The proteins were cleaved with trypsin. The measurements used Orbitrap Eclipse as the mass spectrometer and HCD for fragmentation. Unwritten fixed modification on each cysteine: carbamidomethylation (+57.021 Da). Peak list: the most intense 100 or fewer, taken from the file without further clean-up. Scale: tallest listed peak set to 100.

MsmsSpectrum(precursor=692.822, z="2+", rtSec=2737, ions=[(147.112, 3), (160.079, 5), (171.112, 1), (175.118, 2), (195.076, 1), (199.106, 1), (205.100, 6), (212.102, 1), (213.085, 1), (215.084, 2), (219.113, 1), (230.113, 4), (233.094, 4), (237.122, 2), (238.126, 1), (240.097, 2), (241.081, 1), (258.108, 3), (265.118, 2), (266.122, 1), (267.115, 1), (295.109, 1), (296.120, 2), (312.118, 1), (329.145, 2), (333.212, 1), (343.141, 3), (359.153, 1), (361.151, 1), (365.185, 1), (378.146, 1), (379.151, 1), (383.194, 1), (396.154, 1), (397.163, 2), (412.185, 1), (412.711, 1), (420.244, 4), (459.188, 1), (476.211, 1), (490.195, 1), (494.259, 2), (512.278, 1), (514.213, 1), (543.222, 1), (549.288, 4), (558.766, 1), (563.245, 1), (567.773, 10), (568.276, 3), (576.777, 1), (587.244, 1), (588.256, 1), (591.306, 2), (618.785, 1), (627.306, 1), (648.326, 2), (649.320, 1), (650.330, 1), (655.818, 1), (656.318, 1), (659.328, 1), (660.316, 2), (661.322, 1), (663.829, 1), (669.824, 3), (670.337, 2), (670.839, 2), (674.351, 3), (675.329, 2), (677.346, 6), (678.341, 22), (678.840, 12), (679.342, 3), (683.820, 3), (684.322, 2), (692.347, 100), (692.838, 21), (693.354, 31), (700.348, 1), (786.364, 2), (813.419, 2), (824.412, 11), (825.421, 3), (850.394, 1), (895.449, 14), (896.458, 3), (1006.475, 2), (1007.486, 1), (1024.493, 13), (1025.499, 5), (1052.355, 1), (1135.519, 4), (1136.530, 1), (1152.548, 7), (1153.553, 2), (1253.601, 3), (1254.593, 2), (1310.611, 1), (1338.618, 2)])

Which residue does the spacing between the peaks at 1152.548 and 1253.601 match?
They sit 101.053 apart, and that matches threonine (T) (residue mass 101.048).

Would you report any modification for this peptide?
The answer is no.

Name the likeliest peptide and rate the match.
MTQEAFQESSVK [99%]

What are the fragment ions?
y1	147.112
y3	333.212
y4	420.244
y5	549.288
y6	677.346
y7	824.412
y7(2+)	412.711
y8	895.449
y9	1024.493
y10	1152.548
y10(2+)	576.777
y11	1253.601
y11(2+)	627.306
b2	233.094
b3	361.151
b4	490.195
y6-18	659.328
y6-17	660.316
y9-18	1006.475
y10-17	1135.519
y10-18(2+)	567.773
y11-17(2+)	618.785
b2-18	215.084
b3-18	343.141
b5-18	543.222
a2	205.100
parent-18(2+)	683.820
int(TQ-18)	212.102
int(AF)	219.113
int(TQ)	230.113
int(QE-18)	240.097
int(QE)	258.108
int(QEA)	329.145
int(TQE)	359.153
int(QEAF)	476.211
y10-18(2+) M+1	568.276
y6-17 M+1	661.322
parent-18(2+) M+1	684.322
y7 M+1	825.421
y8 M+1	896.458
y9-18 M+1	1007.486
y9 M+1	1025.499
y10-17 M+1	1136.530
y10 M+1	1153.553

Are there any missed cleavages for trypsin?
None were missed.

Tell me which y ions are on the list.
y1, y3, y4, y5, y6, y7, y8, y9, y10 and y11.

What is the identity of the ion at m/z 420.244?
It is y4 at m/z 420.244: the last 4 residues (SSVK), charge 1+.

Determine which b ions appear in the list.
b2, b3 and b4.